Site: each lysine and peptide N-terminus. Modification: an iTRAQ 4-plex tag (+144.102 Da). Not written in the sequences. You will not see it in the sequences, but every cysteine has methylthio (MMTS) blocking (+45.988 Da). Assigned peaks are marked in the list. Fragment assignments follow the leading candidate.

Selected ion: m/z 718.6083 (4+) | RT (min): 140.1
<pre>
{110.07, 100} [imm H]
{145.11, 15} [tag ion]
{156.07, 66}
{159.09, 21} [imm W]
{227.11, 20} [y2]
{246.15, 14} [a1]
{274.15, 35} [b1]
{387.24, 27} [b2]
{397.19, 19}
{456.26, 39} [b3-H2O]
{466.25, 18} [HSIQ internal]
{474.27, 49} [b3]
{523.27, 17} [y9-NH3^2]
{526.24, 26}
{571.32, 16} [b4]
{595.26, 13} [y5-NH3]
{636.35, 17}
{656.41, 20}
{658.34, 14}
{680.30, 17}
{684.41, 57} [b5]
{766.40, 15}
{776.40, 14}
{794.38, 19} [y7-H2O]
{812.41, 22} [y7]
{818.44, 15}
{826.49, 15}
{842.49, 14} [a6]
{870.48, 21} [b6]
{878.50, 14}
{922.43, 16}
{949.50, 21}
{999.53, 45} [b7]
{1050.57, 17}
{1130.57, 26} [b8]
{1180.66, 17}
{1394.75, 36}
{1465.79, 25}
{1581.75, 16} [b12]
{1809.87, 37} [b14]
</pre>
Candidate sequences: {"ELSPLWEMHQEGIDIHSIQWAAH": "99%"}
Formula: C127[13C]3H191N34[15N]O37S
Calculated mass: 2870.3932 Da
Precursor error: +3.8 ppm
Share of listed intensity explained: 63%
Backbone bonds with an ion: 12 of 22
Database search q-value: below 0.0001
From protein: Cysteine desulfurase IscS (iscS, A0A2W1KIH7)
Protein positions: 399-421
Taxon: Acidithiobacillus ferrooxidans
Neutral mass: 2870.404 Da

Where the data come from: Taxonomy: Acidithiobacillus ferrooxidans ATCC 53993. Sample details: strain: ATCC 53993; material: cells; itraq mix: control (114), adapted to 100 mM CdSO4 (115), 60 min shock in 75 mM CdSO4 (116). Digestion protease: trypsin. Data were collected on TripleTOF 5600.